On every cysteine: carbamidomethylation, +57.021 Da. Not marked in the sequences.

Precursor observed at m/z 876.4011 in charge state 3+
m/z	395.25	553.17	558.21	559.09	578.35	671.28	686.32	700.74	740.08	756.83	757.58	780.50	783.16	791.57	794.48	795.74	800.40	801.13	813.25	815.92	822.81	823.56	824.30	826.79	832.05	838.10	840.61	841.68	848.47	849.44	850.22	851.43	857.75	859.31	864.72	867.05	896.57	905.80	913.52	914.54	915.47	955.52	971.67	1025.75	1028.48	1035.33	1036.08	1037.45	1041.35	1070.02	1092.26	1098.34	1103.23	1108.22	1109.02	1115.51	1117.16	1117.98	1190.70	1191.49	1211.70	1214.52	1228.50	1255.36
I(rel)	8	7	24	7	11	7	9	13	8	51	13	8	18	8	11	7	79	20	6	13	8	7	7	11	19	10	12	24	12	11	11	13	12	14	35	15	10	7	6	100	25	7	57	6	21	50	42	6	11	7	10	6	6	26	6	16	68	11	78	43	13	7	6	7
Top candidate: HEVLVSDFNKDDLSDINQYFND (confidence 0.99)
Formula: C115H167N29O42
Bond coverage: 12 of 21
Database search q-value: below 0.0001
Explained peaks: 395.25 -> y3 | 558.21 -> y4 | 559.09 -> y4 isotope | 578.35 -> b5 | 686.32 -> y5 | 700.74 -> b12++ | 756.83 -> b13++ | 780.50 -> b7 | 791.57 -> b14-H2O++ | 800.40 -> y6 | 857.75 -> b15++ | 913.52 -> y7 | 914.54 -> b16++ | 971.67 -> b17++ | 1025.75 -> y17++ | 1028.48 -> y8 | 1035.33 -> b18++ | 1041.35 -> b9 | 1108.22 -> b19-H2O++ | 1115.51 -> y9 | 1117.16 -> b19++ | 1190.70 -> b20++ | 1228.50 -> y10

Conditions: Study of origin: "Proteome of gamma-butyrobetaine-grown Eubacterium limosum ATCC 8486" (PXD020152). Sampled organism(s): Eubacterium limosum. The sample: strain: ATCC 8486; genome: CP019962.1; material: cells; treatment: gamma-butyrobetaine as growth substrate; dose: 50 mM; medium: defined anaerobic low salt medium. The peptides result from digestion with trypsin. Source instrument: Orbitrap Fusion. Fragment m/z values are accurate only to about 0.5.